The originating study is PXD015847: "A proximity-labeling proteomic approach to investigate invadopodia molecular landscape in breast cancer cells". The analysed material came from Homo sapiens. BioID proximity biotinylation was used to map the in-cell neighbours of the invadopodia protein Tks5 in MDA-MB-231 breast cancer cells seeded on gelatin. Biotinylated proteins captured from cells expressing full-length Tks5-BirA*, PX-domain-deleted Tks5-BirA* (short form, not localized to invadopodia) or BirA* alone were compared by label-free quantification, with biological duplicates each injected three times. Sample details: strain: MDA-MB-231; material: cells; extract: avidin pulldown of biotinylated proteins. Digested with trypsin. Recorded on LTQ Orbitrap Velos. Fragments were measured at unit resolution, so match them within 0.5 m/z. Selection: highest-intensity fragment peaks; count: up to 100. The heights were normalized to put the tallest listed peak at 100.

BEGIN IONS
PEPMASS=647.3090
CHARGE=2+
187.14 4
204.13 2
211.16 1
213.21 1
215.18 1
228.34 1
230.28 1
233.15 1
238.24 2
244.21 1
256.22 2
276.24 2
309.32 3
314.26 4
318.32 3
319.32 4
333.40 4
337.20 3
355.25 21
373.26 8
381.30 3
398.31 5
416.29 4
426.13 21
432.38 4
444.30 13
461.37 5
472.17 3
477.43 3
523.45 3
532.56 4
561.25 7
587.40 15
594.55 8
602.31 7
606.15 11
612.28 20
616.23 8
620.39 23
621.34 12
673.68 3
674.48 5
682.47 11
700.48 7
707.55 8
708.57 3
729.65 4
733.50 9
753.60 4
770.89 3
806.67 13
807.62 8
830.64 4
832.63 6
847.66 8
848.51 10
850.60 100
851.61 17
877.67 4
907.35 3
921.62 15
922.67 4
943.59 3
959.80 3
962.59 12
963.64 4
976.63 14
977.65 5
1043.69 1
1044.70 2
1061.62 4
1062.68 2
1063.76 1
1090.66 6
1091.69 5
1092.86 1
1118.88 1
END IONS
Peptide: EGWAPASYID[+57.0215]K
Estimated confidence: 0.50
Other contenders: EGWAPASYIDK[+57.0215] (0.25); none of these (0.25)
The site of the modification is ambiguous.
Assigned peaks, assuming the first: 850.60 y7, 426.13 y7++ or b4-H2O, 355.25 b3-H2O, 612.28 b6, 851.61 y7 M+1, 921.62 y8, 444.30 b4, 682.47 y5, 373.26 b3, 1090.66 y9-NH3, 461.37 y8++, 753.60 y6, 187.14 b2, 319.32 y2, 432.38 y3, 416.29 a4, 922.67 y8 M+1, 523.45 b5-H2O